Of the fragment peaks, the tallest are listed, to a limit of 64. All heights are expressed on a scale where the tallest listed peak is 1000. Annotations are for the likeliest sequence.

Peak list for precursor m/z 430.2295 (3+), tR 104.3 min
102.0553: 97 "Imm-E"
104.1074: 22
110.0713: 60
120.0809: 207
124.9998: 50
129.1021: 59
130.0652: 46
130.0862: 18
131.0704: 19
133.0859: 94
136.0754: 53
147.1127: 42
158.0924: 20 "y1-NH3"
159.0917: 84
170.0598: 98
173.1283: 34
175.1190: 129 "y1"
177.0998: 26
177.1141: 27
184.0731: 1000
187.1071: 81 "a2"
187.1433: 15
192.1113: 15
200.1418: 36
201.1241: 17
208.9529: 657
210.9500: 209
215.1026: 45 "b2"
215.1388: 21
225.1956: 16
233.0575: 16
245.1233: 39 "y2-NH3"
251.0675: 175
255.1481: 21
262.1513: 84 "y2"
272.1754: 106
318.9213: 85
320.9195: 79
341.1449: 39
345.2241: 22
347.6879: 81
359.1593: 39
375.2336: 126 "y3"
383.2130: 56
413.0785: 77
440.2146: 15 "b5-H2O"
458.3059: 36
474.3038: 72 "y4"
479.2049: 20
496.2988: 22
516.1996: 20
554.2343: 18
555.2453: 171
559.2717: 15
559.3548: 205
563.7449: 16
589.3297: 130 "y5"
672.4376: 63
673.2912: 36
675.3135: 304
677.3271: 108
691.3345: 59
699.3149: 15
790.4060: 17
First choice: VDVGSLEDVISR
Assignment confidence: 0.90
Modified residues: none
Formula: C54H93N15O21
Error: -0.3 ppm
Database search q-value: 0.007
Taxon: Chlorella vulgaris

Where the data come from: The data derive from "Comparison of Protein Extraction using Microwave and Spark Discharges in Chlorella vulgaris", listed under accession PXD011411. Sample: Chlorella vulgaris. Pellets bead-homogenised in TRIS/NaCl/TCEP buffer with CHAPS rinse; acetone precipitation, TCEP reduction, iodoacetamide alkylation, trypsin digestion, C18 stage-tip desalting; nano-LC reversed-phase C18 245 min gradient on Q Exactive, DDA Top10 HCD, label-free. Conditions of this sample: material: whole cells; treatment: spark discharge; extract: pellet; time: directly processed. The digesting enzyme was trypsin. Measured on Q Exactive (HCD).